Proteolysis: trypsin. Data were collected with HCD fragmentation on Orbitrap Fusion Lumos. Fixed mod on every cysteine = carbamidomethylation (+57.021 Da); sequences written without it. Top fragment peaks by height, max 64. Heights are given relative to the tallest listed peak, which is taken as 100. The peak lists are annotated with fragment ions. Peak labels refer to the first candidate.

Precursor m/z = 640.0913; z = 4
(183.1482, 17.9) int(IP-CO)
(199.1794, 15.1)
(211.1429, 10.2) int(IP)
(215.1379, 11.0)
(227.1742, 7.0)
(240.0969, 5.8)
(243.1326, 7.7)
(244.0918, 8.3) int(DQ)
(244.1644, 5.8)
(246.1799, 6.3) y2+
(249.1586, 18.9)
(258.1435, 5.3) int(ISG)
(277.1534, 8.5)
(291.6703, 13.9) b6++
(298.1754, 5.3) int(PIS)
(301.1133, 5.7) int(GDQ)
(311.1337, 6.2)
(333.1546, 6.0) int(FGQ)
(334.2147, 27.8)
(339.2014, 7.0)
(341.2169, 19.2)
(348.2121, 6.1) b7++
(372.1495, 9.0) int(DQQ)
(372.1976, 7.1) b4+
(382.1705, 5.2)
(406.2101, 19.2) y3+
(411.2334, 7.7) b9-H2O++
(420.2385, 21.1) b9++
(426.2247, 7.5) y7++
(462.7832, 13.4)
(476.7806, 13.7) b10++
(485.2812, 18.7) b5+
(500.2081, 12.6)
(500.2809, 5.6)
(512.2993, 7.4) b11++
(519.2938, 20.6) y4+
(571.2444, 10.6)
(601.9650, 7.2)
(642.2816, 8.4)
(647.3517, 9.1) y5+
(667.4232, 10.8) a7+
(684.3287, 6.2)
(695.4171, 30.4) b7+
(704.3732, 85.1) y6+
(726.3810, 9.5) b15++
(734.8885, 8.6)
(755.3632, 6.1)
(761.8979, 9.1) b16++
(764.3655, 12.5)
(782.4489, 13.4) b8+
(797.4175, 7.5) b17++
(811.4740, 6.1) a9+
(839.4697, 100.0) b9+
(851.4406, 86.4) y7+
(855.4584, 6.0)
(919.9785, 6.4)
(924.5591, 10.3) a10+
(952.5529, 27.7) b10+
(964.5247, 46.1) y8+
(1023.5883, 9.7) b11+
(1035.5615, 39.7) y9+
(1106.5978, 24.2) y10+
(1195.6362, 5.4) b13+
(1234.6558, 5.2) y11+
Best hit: GGTRIPISGIAGDQQAALFGQLCVK, probability 0.99
PTMs: only the fixed ones
Elemental formula: C111H185N33O34S
Explained intensity: 75%
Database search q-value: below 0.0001